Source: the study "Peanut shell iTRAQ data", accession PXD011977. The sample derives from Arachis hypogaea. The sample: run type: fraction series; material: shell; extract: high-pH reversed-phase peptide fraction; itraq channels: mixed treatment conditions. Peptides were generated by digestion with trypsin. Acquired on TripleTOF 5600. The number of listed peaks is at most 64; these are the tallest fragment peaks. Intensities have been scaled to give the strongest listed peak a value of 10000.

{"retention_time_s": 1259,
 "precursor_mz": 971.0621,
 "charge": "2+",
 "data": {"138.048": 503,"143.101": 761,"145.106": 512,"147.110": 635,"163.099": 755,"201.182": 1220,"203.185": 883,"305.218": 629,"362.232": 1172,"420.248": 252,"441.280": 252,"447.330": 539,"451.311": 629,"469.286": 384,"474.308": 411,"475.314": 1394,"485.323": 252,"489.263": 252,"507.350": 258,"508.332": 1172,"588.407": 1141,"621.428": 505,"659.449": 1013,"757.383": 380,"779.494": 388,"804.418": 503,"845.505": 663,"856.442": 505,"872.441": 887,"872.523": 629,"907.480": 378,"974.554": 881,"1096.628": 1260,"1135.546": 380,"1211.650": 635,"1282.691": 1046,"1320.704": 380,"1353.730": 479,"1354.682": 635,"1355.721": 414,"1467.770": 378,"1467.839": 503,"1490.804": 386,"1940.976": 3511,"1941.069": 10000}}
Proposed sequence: [+304.2054]-GILAADESTGTIGK[+304.2054] [confident, 99%]
PTMs: an iTRAQ 8-plex tag on the N-terminus and an iTRAQ 8-plex tag on K14 | Theoretical neutral mass: 1940.1040 Da | Precursor mass error: +2.9 ppm | Bond coverage: 11 of 13 | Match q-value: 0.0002 | Measured neutral mass: 1940.110 Da | Stretches of unproven order: S8-T9, G10-T11
What each peak is: 451.311 -> y1, 508.332 -> y2, 621.428 -> y3, 779.494 -> y5, 1096.628 -> y8, 1211.650 -> y9, 1282.691 -> y10, 1353.730 -> y11, 362.232 -> b1, 475.314 -> b2, 588.407 -> b3, 659.449 -> b4, 845.505 -> b6, 974.554 -> b7, 1320.704 -> b11, 1490.804 -> b13, 447.330 -> a2